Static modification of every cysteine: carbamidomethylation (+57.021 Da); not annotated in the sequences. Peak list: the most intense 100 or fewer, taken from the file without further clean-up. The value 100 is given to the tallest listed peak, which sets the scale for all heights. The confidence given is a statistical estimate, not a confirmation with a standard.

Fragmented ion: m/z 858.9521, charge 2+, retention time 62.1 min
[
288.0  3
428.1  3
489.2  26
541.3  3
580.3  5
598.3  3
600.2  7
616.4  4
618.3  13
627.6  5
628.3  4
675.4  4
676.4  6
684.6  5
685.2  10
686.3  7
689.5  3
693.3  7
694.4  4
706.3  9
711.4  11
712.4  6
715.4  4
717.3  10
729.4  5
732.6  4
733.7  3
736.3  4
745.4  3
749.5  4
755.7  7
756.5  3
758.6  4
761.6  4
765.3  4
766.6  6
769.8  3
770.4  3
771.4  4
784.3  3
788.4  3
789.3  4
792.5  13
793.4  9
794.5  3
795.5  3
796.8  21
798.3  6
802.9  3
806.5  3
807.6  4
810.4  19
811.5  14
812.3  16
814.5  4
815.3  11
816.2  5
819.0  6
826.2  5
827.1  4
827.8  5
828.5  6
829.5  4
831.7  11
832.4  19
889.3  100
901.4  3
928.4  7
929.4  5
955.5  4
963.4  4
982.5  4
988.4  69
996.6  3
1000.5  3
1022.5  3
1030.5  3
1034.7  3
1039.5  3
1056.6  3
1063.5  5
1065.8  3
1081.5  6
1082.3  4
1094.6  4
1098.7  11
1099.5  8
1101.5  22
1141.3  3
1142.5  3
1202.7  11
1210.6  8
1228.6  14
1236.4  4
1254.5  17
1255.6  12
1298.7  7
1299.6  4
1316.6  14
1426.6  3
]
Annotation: y5 at 489.2, y6 at 618.3, y7 at 717.3, y8 at 832.4, y9 at 889.3, y10 at 988.4, y11 at 1101.5, y12 at 1202.7, y13 at 1316.6, b3 at 288.0, b6 at 616.4, b7 at 729.4, b8 at 828.5, b10 at 1000.5, b12 at 1228.6, b14 at 1426.6, y6-H2O at 600.2, y13-H2O at 1298.7, y14-H2O²⁺ at 706.3, b6-H2O at 598.3, b7-H2O at 711.4, b8-H2O at 810.4, b10-H2O at 982.5, b11-H2O at 1081.5, b12-H2O at 1210.6, y8-NH3 or y16²⁺ at 815.3, b11-H2O iso1 at 1082.3
Leading candidate: STVINTLVGDVEPTSGK
P(correct): 99%
Mods: none
Elemental formula: C73H125N19O28
Mass error: -2.6 ppm
Explained intensity: 51%
Bond coverage: 11 of 16
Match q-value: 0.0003
Source protein: Cholesterol transporter ABCA5 (Abca5, Q8K448)
Protein positions: 1340-1356
Species: Mus musculus
Measured neutral mass: 1715.890 Da

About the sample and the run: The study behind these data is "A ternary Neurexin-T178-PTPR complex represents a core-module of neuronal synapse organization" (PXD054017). The study's record names Mus musculus and Rattus norvegicus. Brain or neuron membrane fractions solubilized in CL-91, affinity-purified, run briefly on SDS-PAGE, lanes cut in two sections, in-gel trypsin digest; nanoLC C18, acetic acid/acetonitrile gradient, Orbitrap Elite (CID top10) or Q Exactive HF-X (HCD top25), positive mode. The protease used was trypsin. These are CID spectra. The fragment scans are low resolution (about ±0.5 m/z).